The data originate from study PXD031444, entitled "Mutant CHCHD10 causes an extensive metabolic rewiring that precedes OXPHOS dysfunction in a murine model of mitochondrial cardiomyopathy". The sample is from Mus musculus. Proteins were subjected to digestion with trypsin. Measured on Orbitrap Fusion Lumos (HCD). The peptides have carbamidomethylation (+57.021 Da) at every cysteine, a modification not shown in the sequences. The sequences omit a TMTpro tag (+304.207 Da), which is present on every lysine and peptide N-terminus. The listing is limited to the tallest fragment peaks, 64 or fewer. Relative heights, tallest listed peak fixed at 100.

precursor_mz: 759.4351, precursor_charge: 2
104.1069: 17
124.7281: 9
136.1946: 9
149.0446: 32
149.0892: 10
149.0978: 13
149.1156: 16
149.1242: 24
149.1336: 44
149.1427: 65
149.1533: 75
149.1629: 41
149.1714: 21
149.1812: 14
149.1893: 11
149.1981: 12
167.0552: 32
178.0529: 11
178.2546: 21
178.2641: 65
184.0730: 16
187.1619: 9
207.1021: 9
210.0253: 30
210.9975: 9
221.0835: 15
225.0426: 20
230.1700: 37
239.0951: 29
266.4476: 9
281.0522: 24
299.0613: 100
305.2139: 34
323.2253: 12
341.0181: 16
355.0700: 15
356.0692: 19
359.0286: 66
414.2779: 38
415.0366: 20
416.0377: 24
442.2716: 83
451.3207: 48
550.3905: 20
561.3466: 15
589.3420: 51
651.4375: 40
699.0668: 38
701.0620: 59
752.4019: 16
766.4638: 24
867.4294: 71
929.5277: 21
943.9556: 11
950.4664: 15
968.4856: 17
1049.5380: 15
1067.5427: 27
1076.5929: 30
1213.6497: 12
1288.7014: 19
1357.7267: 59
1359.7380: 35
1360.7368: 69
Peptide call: HFYDTVK [0.99]
Mods: only the fixed ones
Monoisotopic mass: 1516.8535 Da
Precursor mass error: +1.4 ppm
Explained intensity: 30%
Cleavages seen: 6 of 6
Source protein: Succinate dehydrogenase [ubiquinone] flavoprotein subunit, mitochondrial (Sdha, Q8K2B3)
Measured neutral mass: 1516.856 Da
Residues whose order the peaks leave open: none
Annotation:
ion	m/z
intact tag	305.2139
a1	414.2779
b1	442.2716
y1	451.3207
y2	550.3905
a2	561.3466
b2	589.3420
y3	651.4375
b3	752.4019
y4	766.4638
b4	867.4294
y5	929.5277
b5-H2O	950.4664
b5	968.4856
b6-H2O	1049.5380
b6	1067.5427
y6	1076.5929